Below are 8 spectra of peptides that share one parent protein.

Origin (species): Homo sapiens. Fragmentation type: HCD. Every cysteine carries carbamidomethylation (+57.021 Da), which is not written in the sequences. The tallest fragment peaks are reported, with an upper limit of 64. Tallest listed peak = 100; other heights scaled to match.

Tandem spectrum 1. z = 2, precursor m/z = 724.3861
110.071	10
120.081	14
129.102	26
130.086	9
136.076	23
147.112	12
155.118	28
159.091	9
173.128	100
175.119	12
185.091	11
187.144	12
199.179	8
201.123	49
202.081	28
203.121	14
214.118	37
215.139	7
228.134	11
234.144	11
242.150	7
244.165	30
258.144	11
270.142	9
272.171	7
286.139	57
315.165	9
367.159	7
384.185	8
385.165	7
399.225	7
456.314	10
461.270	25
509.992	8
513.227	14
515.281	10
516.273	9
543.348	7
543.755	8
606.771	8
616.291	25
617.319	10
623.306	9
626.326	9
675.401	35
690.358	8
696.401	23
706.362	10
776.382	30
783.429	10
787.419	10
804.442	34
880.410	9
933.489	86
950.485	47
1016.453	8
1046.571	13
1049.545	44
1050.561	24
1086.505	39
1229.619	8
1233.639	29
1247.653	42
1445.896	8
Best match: SLSNLEETLNLSK (confident, 99%)
Identified fragments: 129.102: y1-H2O; 130.086: y1-NH3; 147.112: y1; 173.128: a2; 201.123: b2; 234.144: y2; 270.142: b3-H2O; 315.165: LSN internal; 384.185: b4-H2O; 461.270: y4; 515.281: b5; 675.401: y6; 787.419: y7-NH3; 804.442: y7; 933.489: y8; 1046.571: y9; 1247.653: y11

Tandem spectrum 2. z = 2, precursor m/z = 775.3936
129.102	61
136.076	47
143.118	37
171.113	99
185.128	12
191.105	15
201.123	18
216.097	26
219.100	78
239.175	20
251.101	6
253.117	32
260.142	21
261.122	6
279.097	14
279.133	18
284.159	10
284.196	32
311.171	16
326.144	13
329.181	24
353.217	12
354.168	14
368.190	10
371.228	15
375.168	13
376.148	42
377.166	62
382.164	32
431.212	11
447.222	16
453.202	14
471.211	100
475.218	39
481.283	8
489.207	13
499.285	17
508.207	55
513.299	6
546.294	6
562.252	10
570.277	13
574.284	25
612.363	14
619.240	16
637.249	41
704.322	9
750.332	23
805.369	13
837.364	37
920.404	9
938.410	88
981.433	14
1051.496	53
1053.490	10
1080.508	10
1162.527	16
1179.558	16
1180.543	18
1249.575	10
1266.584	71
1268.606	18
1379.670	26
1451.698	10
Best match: VALSQLTSLEMKDD (confident, 99%)
Identified fragments: 143.118: a2; 171.113: b2; 185.128: AL internal; 201.123: LS internal; 216.097: SQ internal; 260.142: MK internal; 284.196: b3; 311.171: LSQ-H2O internal; 329.181: LSQ internal; 353.217: b4-H2O; 371.228: b4; 375.168: MKD internal; 377.166: y3; 431.212: TSLE internal; 499.285: b5; 508.207: y4; 619.240: y5-H2O; 637.249: y5; 750.332: y6; 837.364: y7; 920.404: y8-H2O; 938.410: y8; 1051.496: y9; 1162.527: y10-NH3; 1179.558: y10; 1266.584: y11; 1379.670: y12

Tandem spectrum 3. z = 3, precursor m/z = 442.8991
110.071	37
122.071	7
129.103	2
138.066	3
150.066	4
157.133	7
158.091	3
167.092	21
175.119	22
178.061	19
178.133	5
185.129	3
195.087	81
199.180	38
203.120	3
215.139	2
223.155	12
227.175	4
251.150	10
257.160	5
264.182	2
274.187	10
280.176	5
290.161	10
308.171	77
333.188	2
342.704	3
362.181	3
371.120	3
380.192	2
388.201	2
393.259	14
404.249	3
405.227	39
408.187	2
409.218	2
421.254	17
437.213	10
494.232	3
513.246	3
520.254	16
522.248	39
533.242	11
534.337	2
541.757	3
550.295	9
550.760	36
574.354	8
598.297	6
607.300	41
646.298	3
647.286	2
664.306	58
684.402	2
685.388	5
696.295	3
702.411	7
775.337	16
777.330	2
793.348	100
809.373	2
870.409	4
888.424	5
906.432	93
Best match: LLGHIEGSDMVR (confident, 99%)
Identified fragments: 110.071: imm. H; 158.091: y1-NH3; 167.092: GH-CO internal; 175.119: y1; 195.087: GH internal; 199.180: a2; 223.155: HI-CO internal; 227.175: b2; 251.150: HI internal; 257.160: y2-NH3; 274.187: y2; 308.171: LGH internal; 362.181: HIE-H2O internal; 380.192: HIE internal; 388.201: y3-NH3; 393.259: a4; 405.227: y3; 421.254: b4; 437.213: GHIE internal; 513.246: y9-H2O^2+; 520.254: y4; 522.248: y9^2+; 534.337: b5; 541.757: y10-H2O^2+; 550.760: y10^2+; 598.297: y11-H2O^2+; 607.300: y11^2+; 646.298: y6-H2O; 647.286: y6-NH3; 664.306: y6; 775.337: y7-H2O; 793.348: y7; 888.424: y8-H2O; 906.432: y8

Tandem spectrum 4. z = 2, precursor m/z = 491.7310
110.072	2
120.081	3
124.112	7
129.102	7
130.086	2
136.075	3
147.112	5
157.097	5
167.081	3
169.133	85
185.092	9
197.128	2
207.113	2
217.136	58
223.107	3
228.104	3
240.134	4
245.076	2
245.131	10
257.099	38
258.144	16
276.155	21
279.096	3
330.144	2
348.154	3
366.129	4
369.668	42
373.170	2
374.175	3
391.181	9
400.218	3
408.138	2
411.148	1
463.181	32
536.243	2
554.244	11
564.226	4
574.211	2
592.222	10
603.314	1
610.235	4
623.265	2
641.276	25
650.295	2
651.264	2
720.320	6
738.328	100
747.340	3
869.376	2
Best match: LMPSYDEK (confident, 99%)
Identified fragments: 129.102: y1-H2O; 130.086: y1-NH3; 136.075: imm. Y; 147.112: y1; 157.097: PS-CO internal; 167.081: PS-H2O internal; 185.092: PS internal; 217.136: a2; 245.076: DE internal; 245.131: b2; 258.144: y2-H2O; 276.155: y2; 279.096: YD internal; 330.144: PSY-H2O internal; 348.154: PSY internal; 366.129: SYD internal; 369.668: y6^2+; 373.170: y3-H2O; 391.181: y3; 408.138: YDE internal; 463.181: PSYD internal; 554.244: y4; 592.222: PSYDE internal; 623.265: y5-H2O; 641.276: y5; 720.320: y6-H2O; 738.328: y6; 869.376: y7

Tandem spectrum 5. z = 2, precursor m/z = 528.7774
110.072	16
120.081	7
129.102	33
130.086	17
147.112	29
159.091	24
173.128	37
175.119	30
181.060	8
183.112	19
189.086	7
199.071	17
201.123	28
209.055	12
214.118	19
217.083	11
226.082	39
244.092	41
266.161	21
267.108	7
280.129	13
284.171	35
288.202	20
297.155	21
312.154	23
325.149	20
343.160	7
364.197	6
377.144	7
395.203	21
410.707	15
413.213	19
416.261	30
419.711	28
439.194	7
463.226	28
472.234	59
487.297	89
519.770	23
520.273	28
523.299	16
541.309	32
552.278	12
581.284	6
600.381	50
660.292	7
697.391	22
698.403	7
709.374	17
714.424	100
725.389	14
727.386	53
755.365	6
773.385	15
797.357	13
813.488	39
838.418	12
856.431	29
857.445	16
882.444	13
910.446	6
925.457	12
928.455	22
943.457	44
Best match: LSEWKEHK (confident, 99%)
Identified fragments: 110.072: imm. H; 129.102: y1-H2O; 130.086: y1-NH3; 147.112: y1; 159.091: imm. W; 173.128: a2; 183.112: b2-H2O; 189.086: SE-CO internal; 199.071: SE-H2O internal; 201.123: b2; 217.083: SE internal; 266.161: y2-H2O; 267.108: EH internal; 284.171: y2; 312.154: b3-H2O; 364.197: y5^2+; 395.203: y3-H2O; 413.213: y3; 419.711: y6-H2O^2+; 463.226: y7-H2O^2+; 472.234: y7^2+; 519.770: precursor-H2O^2+; 520.273: precursor-H2O^2+ M+1; 523.299: y4-H2O; 541.309: y4; 581.284: WKEH internal; 709.374: y5-H2O; 727.386: y5; 755.365: b6-H2O; 773.385: b6; 838.418: y6-H2O; 856.431: y6; 882.444: a7; 910.446: b7; 925.457: y7-H2O; 943.457: y7

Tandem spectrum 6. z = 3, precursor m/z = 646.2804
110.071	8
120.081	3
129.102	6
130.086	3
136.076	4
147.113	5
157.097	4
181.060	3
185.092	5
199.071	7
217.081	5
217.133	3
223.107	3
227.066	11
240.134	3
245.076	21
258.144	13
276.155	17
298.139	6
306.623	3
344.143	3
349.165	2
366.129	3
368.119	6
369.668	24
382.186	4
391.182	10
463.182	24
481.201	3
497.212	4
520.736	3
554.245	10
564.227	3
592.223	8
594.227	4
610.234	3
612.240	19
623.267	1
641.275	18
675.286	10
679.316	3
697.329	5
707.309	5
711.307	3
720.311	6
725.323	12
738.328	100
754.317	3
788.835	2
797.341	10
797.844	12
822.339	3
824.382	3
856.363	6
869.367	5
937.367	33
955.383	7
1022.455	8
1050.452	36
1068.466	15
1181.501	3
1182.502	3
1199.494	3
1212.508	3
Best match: EDVPFHDDLMPSYDEK (confident, 99%)
Identified fragments: 110.071: imm. H; 120.081: imm. F; 129.102: y1-H2O; 130.086: y1-NH3; 136.076: imm. Y; 147.113: y1; 157.097: PS-CO internal; 185.092: PS internal; 217.081: a2; 227.066: b2-H2O; 245.076: b2; 258.144: y2-H2O; 276.155: y2; 344.143: b3; 366.129: SYD internal; 368.119: HDD internal; 369.668: y6^2+; 382.186: PFH internal; 391.182: y3; 463.182: PSYD internal; 481.201: HDDL internal; 497.212: PFHD internal; 554.245: y4; 592.223: PSYDE internal; 612.240: PFHDD internal; 623.267: y5-H2O; 641.275: y5; 675.286: y11^2+; 697.329: a6; 707.309: b6-H2O; 720.311: y6-H2O; 725.323: b6; 738.328: y6; 788.835: y13-NH3^2+; 797.341: y13^2+; 797.844: y13^2+ M+1; 822.339: b7-H2O; 869.367: y7; 937.367: b8-H2O; 955.383: b8; 1050.452: b9-H2O; 1068.466: b9; 1181.501: b10-H2O; 1182.502: b10-H2O M+1; 1199.494: b10; 1212.508: y10

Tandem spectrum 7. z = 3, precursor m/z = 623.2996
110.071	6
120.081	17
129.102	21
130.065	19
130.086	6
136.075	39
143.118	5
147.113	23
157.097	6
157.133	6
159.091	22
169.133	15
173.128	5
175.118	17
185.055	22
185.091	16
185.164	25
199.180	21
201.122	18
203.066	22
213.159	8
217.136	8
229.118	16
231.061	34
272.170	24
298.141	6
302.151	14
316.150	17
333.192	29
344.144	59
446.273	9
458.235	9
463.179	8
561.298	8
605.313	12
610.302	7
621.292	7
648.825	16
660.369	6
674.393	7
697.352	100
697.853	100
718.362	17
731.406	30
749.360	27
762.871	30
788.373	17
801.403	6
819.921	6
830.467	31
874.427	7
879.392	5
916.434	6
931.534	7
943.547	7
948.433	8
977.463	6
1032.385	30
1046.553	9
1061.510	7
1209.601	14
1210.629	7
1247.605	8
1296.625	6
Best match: DDLMPSYDEKIDIWK (confident, 99%)
Identified fragments: 129.102: y1-H2O; 130.086: y1-NH3; 136.075: imm. Y; 147.113: y1; 157.097: PS-CO internal; 159.091: imm. W; 185.091: PS internal; 201.122: DL-CO internal; 203.066: a2; 229.118: DL internal; 231.061: b2; 316.150: a3; 333.192: y2; 344.144: b3; 446.273: y3; 463.179: PSYD internal; 561.298: y4; 605.313: y9^2+; 648.825: y10^2+; 674.393: y5; 697.352: y11^2+; 697.853: y11^2+ M+1; 762.871: y12^2+; 931.534: y7; 1046.553: y8; 1209.601: y9; 1296.625: y10

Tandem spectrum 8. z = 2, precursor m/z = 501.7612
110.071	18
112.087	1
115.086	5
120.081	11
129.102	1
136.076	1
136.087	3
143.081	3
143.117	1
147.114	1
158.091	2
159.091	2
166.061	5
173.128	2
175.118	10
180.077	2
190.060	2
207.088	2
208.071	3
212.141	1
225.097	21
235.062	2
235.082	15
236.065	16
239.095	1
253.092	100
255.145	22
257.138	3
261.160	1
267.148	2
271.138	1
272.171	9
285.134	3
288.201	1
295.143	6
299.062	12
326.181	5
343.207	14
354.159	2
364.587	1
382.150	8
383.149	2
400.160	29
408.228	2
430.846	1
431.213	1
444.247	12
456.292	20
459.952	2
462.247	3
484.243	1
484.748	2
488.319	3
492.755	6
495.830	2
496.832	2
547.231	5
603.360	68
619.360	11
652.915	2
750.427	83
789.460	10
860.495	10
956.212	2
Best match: DHFFIAPR (confident, 99%)
Identified fragments: 110.071: imm. H; 112.087: imm. R-NH3; 120.081: imm. F; 158.091: y1-NH3; 175.118: y1; 225.097: a2; 235.082: b2-H2O; 253.092: b2; 255.145: y2-NH3; 257.138: HF-CO internal; 261.160: FI internal; 267.148: FF-CO internal; 272.171: y2; 285.134: HF internal; 295.143: FF internal; 326.181: y3-NH3; 343.207: y3; 382.150: b3-H2O; 400.160: b3; 408.228: FFI internal; 444.247: y7^2+; 456.292: y4; 492.755: precursor-H2O^2+; 547.231: b4; 603.360: y5; 750.427: y6

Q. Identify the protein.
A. Protein O-mannose kinase (POMK, Q9H5K3).

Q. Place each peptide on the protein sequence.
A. DHFFIAPR (39-46), LSEWKEHK (97-104), VALSQLTSLEMKDD (105-118), SLSNLEETLNLSK (156-168), EDVPFHDDLMPSYDEK (264-279), DDLMPSYDEKIDIWK (270-284), LMPSYDEK (272-279), LLGHIEGSDMVR (292-303).

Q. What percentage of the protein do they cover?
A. They account for 76 of the protein's 350 residues (22%).